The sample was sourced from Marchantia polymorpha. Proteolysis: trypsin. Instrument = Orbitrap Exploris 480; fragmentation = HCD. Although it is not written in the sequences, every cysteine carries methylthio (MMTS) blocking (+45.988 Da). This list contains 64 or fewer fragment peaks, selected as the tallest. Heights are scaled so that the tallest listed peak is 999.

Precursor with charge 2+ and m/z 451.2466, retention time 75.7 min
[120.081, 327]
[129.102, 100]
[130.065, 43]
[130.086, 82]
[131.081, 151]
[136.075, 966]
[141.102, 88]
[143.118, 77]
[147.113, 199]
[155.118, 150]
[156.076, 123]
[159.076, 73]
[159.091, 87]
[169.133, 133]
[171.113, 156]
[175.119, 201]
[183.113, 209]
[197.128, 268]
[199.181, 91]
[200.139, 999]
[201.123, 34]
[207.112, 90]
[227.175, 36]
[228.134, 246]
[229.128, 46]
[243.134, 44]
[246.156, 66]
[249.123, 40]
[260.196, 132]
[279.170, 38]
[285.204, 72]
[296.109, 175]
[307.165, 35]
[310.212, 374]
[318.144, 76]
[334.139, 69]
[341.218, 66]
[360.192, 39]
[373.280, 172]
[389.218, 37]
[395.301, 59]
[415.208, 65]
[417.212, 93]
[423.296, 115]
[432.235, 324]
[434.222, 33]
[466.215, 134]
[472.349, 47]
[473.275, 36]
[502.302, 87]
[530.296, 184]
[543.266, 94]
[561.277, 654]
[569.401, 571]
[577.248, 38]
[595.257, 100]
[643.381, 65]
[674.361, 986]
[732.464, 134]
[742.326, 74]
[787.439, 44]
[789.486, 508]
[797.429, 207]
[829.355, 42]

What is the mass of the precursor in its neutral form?
900.479 Da, the result of (m/z minus 1.00728) times 2.

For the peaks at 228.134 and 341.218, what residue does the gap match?
That is a gap of 113.084, so it matches leucine or isoleucine (L/I) (residue mass 113.084).

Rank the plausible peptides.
{"NLIEWAR": "confident, 99%"}

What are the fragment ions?
Imm-W 159.091, y1+ 175.119, a2+ 200.139, b2+ 228.134, y2-NH3+ 229.128, y2+ 246.156, b3+ 341.218, y3-NH3+ 415.208, y3+ 432.235, y4-H2O+ 543.266, y4+ 561.277, y5+ 674.361, y6+ 787.439

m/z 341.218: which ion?
m/z 341.218 corresponds to b3+, i.e. the first 3 residues (NLI), charge 1+.

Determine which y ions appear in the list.
y1, y2, y3, y4, y5 and y6.